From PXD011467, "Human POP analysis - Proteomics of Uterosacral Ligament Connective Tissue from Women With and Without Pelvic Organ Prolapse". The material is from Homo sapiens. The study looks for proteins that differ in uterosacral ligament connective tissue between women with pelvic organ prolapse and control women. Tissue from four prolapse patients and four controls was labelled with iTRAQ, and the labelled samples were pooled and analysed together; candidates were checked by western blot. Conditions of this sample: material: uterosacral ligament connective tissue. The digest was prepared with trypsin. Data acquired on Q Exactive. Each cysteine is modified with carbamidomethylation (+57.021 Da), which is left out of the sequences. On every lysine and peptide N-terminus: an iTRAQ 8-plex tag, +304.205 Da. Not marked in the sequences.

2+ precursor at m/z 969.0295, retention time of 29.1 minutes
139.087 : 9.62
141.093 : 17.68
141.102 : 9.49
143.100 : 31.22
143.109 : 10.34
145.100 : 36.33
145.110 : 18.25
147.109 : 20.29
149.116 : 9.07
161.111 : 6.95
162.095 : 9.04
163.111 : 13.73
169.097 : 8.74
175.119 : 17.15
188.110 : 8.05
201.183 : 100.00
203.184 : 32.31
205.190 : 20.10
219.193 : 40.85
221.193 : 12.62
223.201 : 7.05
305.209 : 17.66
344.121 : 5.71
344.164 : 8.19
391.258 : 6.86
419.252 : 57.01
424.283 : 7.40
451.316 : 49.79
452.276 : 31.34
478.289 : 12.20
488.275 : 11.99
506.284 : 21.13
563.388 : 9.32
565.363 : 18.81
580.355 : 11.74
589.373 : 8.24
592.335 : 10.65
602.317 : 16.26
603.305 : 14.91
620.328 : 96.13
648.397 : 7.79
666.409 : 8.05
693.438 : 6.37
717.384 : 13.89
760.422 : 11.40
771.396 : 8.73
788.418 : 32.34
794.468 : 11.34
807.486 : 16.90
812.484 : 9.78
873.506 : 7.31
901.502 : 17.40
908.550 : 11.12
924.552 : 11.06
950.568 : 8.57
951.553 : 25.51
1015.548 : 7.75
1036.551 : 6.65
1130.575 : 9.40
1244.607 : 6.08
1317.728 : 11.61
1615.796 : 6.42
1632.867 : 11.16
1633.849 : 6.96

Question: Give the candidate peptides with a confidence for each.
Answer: NSNPALNDNLEK
Certainty: very strong

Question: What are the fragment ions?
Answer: 305.209 tag ion | 344.121 internal NDN | 391.258 a(1) | 419.252 b(1) | 451.316 y(1) | 478.289 a(2) | 488.275 b(2)-18 | 506.284 b(2) | 580.355 y(2) | 592.335 a(3) | 602.317 b(3)-18 | 603.305 b(3)-17 | 620.328 b(3) | 693.438 y(3) | 717.384 b(4) | 760.422 a(5) | 771.396 b(5)-17 | 788.418 b(5) | 807.486 y(4) | 873.506 a(6) | 901.502 b(6) | 1015.548 b(7) | 1036.551 y(6) | 1130.575 b(8) | 1244.607 b(9) | 1317.728 y(9)

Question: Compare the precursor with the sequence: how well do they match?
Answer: m/z (calc) = 969.0310; error = -1.6 ppm.

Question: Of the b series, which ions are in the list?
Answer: b1, b2, b3, b4, b5, b6, b7, b8 and b9.

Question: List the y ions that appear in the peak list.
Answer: y1, y2, y3, y4, y6 and y9.